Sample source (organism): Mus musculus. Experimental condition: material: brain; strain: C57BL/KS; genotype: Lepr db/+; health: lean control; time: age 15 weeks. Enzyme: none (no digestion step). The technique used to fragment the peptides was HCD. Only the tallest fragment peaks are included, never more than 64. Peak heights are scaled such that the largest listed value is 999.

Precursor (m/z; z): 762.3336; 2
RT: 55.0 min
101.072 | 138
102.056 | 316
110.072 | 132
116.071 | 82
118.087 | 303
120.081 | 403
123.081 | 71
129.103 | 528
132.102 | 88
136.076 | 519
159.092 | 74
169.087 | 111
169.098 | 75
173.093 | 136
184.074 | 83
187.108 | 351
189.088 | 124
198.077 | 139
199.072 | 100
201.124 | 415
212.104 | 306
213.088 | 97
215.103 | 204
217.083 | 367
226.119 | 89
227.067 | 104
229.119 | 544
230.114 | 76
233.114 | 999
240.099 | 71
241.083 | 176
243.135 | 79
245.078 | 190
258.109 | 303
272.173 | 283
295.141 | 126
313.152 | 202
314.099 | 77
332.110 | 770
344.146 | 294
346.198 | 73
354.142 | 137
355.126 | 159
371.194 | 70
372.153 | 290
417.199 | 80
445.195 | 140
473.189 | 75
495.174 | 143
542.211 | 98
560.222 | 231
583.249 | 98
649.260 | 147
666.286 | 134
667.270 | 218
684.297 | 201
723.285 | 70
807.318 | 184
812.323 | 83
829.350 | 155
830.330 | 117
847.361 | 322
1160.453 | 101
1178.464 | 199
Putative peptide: QENPNTYSEDLDV (secure, 99%)
Protein match: Proenkephalin-B (Pdyn, O35417); Residues: 236-248
Annotation:
mz,ion
118.087,y1
233.114,y2
346.198,y3
258.109,b2
372.153,b3
583.249,b5
684.297,b6
847.361,b7
1178.464,b10
215.103,y2-H2O
240.099,b2-H2O
241.083,b2-NH3
354.142,b3-H2O
355.126,b3-NH3
666.286,b6-H2O
667.270,b6-NH3
829.350,b7-H2O
830.330,b7-NH3
1160.453,b10-H2O
101.072,a1
230.114,a2
295.141,int. PNT-H2O
313.152,int. PNT
314.099,int. SED-H2O
332.110,int. SED
344.146,int. DLD
445.195,int. SEDL
473.189,int. EDLD
495.174,int. YSED
102.056,imm E
136.076,imm Y